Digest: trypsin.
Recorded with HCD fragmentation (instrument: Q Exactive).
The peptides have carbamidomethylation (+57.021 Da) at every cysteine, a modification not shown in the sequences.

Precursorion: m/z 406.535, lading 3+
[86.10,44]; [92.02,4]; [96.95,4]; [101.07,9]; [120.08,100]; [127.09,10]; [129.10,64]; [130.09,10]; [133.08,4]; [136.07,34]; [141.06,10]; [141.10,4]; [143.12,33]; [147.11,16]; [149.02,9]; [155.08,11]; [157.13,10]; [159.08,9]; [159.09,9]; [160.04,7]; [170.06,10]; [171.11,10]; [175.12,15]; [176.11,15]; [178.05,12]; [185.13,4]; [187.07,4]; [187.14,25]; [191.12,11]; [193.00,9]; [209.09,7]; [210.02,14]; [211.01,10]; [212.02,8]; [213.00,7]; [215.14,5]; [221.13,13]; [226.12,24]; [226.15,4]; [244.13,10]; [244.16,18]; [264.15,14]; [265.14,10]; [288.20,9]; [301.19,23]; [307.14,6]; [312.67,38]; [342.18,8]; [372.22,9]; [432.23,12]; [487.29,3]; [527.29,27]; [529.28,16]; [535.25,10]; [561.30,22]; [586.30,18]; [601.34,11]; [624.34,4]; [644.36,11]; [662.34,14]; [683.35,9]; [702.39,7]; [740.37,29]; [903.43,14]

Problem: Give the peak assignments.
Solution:
y1 +K 147.11
y2 +P 244.16
y3 +G 301.19
y4 +M 432.23
y5 +P 529.28
y5++ 265.14
y6 +G 586.30
y7 +P 683.35
y7++ 342.18
y8 +G 740.37
y9 +Y 903.43
b2 +AD 187.07
b5 +KYG 535.25
y1-H2O 129.10
y1-NH3 130.09
y2-H2O 226.15
a2 159.08
Y immonium 136.07

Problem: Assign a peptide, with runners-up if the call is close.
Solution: {"ADKYGPGPMGPK": "99%"}

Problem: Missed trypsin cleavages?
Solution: Yes: after K3 (1 in all).

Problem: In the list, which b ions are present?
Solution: b2 and b5.

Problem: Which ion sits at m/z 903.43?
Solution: You are looking at y9 at m/z 903.43, which corresponds to the last 9 residues (YGPGPMGPK), charge 1+.